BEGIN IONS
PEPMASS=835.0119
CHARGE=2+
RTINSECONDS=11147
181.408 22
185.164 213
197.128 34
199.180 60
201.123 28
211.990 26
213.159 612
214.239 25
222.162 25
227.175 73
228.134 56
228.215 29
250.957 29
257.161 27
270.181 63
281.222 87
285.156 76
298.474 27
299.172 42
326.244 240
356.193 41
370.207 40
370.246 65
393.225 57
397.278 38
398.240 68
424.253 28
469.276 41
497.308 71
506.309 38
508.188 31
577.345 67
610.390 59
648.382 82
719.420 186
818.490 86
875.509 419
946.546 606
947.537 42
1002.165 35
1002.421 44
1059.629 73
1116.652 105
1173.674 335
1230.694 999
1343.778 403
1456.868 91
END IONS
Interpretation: VLILGGGIAGVAAAIAFR (0.99)
Formula: C78H133N21O19
Calculated mass: 1668.0087 Da
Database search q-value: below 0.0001
Source protein: Sulfide-quinone reductase (CT1087, Q8KDG3)
Position in protein: 4-21
Stretches of unproven order: V1-L2, A16-R18
Interpreted peaks:
393.225	y3
506.309	y4
577.345	y5
648.382	y6
719.420	y7
818.490	y8
875.509	y9
946.546	y10
1059.629	y11
1116.652	y12
1173.674	y13
1230.694	y14
1343.778	y15
1456.868	y16
213.159	b2
326.244	b3
610.390	b7
185.164	a2
199.180	internal-LI-CO
227.175	internal-LI
228.134	internal-LGG
285.156	internal-LGGG
299.172	internal-GGIA
397.278	internal-LILG

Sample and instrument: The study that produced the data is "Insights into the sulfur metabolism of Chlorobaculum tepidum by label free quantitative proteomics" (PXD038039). The sample originates from Chlorobaculum tepidum TLS. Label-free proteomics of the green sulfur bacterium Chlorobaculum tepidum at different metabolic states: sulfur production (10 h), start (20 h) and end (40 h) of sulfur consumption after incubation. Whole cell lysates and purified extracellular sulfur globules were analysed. Sample details: material: whole cell lysate; time: 20 hours post incubation. Protease for the digest: trypsin. Note that fragmentation was by HCD.